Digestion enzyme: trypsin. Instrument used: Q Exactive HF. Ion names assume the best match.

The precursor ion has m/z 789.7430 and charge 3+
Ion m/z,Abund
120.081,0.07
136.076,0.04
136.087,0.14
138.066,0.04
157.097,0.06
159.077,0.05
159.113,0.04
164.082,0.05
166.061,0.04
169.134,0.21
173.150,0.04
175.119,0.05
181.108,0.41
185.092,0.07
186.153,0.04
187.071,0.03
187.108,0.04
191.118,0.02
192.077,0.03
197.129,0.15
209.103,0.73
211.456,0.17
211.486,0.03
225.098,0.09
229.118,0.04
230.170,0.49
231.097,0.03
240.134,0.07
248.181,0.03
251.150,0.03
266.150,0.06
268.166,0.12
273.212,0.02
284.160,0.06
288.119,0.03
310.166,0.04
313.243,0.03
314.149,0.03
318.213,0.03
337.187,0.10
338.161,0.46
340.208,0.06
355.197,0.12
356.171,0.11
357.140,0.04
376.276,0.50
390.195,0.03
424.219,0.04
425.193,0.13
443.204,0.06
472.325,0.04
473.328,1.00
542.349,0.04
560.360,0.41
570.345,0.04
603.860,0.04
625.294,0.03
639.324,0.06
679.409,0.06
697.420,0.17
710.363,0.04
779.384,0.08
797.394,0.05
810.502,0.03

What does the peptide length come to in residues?
Length: 21 residues.

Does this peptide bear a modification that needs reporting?
Yes. The peptide carries the following: a TMT 6/10/11-plex tag on K21.

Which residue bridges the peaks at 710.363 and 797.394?
The gap is 87.031, which matches serine (S), residue mass 87.032.

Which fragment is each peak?
y1 +K[TMT6plex] = 376.28, y2 +P = 473.33, y3 +S = 560.36, y4 +H = 697.42, y5 +L = 810.50, b2 +HA = 209.10, b3 +F = 356.17, b4 +S = 443.20, b6 +PV = 639.32, b7 +A = 710.36, b8 +S = 797.39, y3-H2O = 542.35, y4-H2O = 679.41, y4-H2O^2 = 340.21, b3-H2O = 338.16, b4-H2O = 425.19, b8-H2O = 779.38, b8-H2O^2 = 390.20, a2 = 181.11, int. SP-CO = 157.10, int. AS = 159.08, int. SV-CO = 159.11, int. PV-CO = 169.13, int. SP = 185.09, int. GE = 187.07, int. SV = 187.11, int. PV = 197.13, int. HS = 225.10, int. VE = 229.12, int. ET = 231.10, int. LH = 251.15, int. SPV-H2O = 266.15, int. PVA = 268.17, int. SPV = 284.16, int. ESA = 288.12, int. SPVA = 355.20, immonium F = 120.08, tag ion = 230.17

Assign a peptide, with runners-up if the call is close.
HAFSPVASVESASGETLHSPK[TMT6plex] (prob. 99%)

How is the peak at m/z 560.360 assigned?
m/z 560.360 is assigned as y3, that is, the last 3 residues (SPK), charge 1+.

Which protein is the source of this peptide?
Alpha-2-HS-glycoprotein (Ahsg, P29699), residues 302 to 322.

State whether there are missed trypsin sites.
None were missed.